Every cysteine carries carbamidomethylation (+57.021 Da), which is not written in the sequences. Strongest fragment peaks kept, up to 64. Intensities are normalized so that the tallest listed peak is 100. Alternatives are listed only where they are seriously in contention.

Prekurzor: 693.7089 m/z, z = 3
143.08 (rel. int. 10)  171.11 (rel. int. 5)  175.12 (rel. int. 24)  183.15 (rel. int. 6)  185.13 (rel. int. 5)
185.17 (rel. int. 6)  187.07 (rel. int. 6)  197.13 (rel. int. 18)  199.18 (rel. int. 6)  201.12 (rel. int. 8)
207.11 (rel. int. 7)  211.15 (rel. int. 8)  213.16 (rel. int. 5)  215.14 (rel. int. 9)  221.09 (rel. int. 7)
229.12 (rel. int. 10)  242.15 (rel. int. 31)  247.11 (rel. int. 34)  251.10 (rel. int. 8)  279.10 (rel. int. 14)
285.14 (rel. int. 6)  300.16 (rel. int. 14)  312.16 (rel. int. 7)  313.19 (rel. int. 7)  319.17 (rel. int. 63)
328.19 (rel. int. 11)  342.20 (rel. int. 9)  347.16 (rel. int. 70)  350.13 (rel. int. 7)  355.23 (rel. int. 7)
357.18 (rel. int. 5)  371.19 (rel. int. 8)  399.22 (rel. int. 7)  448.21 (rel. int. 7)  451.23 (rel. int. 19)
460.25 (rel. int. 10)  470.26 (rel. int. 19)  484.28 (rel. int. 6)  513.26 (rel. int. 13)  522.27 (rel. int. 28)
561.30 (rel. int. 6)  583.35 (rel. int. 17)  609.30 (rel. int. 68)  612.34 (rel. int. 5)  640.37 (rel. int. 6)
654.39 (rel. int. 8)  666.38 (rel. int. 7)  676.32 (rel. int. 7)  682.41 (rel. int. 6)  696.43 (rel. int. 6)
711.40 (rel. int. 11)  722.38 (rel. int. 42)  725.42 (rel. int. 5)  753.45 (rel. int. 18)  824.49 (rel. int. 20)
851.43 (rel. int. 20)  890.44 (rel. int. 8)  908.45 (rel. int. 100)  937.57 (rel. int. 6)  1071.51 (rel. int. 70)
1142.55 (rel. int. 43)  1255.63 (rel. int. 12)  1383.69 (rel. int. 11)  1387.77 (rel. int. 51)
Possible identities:
- AAVIDLLGALAYGELSAFER [confident, 99%]
Chemical formula: C95H151N23O29
Monoisotopic mass: 2078.1048 Da
Precursor error: +0.0 ppm
Explained intensity: 62%
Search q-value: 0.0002
Source protein: Ferritin-like domain-containing protein (SRIMR7_13695, A0ABY3Z0C8)
Residues: 36-55
Species: Streptomyces rimosus
Stretches of unproven order: F18-E19
Assignments: 143.08 b2; 171.11 int AV; 175.12 y1; 185.13 int AL; 185.17 int VI-CO; 187.07 int GE; 201.12 int LS; 213.16 int VI; 221.09 int YG; 229.12 int ID; 242.15 b3; 300.16 int GEL; 313.19 int GALA; 328.19 int VID; 342.20 int IDL; 350.13 int YGE; 355.23 b4; 399.22 int AVID; 451.23 y3; 470.26 b5; 522.27 y4; 583.35 b6; 609.30 y5; 696.43 b7; 722.38 y6; 753.45 b8; 824.49 b9; 851.43 y7; 890.44 y8-H2O; 908.45 y8; 937.57 b10; 1071.51 y9; 1142.55 y10; 1255.63 y11; 1383.69 y13

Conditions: Taxon: Streptomyces rimosus subsp. rimosus. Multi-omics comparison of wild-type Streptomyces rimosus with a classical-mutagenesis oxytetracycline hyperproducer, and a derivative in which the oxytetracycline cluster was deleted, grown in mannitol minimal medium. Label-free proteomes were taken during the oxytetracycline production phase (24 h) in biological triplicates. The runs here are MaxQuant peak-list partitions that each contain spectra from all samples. Experimental condition: material: cells. Enzyme used for proteolysis: trypsin. Acquisition instrument: Q Exactive HF. Fragment peaks have been charge-reduced to 1+ wherever their charge could be determined.